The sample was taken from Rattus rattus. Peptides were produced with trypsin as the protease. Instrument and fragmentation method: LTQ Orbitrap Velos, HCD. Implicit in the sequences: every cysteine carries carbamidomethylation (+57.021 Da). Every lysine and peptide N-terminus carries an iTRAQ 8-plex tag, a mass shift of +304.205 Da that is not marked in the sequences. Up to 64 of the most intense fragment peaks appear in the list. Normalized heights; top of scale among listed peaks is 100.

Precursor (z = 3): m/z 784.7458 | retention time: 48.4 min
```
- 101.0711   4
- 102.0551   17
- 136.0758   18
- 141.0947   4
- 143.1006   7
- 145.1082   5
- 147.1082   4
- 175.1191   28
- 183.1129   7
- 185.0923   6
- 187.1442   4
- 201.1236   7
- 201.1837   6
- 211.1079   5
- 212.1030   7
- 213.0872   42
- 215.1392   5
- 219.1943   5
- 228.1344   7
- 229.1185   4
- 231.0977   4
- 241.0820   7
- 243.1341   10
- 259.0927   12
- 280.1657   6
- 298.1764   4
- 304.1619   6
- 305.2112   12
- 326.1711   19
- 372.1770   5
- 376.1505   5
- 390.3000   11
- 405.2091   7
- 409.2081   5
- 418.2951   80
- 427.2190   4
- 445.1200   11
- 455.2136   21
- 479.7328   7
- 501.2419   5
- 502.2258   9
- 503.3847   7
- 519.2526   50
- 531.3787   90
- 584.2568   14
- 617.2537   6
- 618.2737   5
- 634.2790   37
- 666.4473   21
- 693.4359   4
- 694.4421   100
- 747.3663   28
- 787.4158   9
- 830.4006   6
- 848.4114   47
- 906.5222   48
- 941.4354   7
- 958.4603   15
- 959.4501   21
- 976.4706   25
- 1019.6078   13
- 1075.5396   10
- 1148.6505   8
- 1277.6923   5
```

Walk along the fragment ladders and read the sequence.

In neutral form, the 3+ precursor at m/z 784.7458 has a mass of 2351.216 Da.

The y ions, taken from the C-terminus, build up from water plus a proton (19.018):
y1 175.1191: +156.1013 = R
y2 304.1619: +129.0428 = E
y3 405.2091: +101.0472 = T
y4 519.2526: +114.0435 = N
y5 634.2790: +115.0264 = D
y6 747.3663: +113.0873 = L/I
y7 848.4114: +101.0451 = T
y8 976.4706: +128.0592 = Q
y9 1075.5396: +99.0690 = V
Gap between the last y ion and the whole peptide (MH+): 1276.68 = a gap of unknown composition

Reading the b ions from the N-terminus, with a proton (1.007) as the start:
b1 418.2951: +417.2878 = L/I with the terminal +304.21
b2 531.3787: +113.0836 = L/I
b3 694.4421: +163.0634 = Y
b5 906.5222: +212.0801 = a gap that could be D + P
b6 1019.6078: +113.0856 = L/I
b7 1148.6505: +129.0427 = E
b8 1277.6923: +129.0418 = E

Sequence with mass gaps: LLY[gap 212.0801]LEEVQTLDNTER. L stands for leucine or isoleucine, which have the same mass.

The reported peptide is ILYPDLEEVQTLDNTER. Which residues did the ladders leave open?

PD weighs 212.080, for the gap of 212.0801.
Calculated mass 2351.216 Da; observed 2351.216 Da.

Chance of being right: 0.99
Peaks accounted for: 101.0711 imm(Q) | 102.0551 imm(E) | 136.0758 imm(Y) | 175.1191 y1+ | 185.0923 int. PD-CO | 187.1442 int. TL-CO | 201.1236 int. DL-CO | 213.0872 int. PD | 215.1392 int. TL | 228.1344 int. VQ | 229.1185 int. DL | 231.0977 int. TE | 241.0820 int. EE-H2O | 243.1341 int. LE | 259.0927 int. EE | 304.1619 y2+ | 305.2112 intact tag | 326.1711 int. PDL | 372.1770 int. LEE | 376.1505 int. YPD | 390.3000 a1+ | 405.2091 y3+ | 418.2951 b1+ | 455.2136 int. PDLE | 479.7328 y8-H2O++ | 501.2419 y4-H2O+ | 502.2258 y4-NH3+ | 503.3847 a2+ | 519.2526 y4+ | 531.3787 b2+ | 584.2568 int. PDLEE | 617.2537 y5-NH3+ | 634.2790 y5+ | 666.4473 a3+ | 694.4421 b3+ | 747.3663 y6+ | 830.4006 y7-H2O+ | 848.4114 y7+ | 906.5222 b5+ | 958.4603 y8-H2O+ | 959.4501 y8-NH3+ | 976.4706 y8+ | 1019.6078 b6+ | 1075.5396 y9+ | 1148.6505 b7+ | 1277.6923 b8+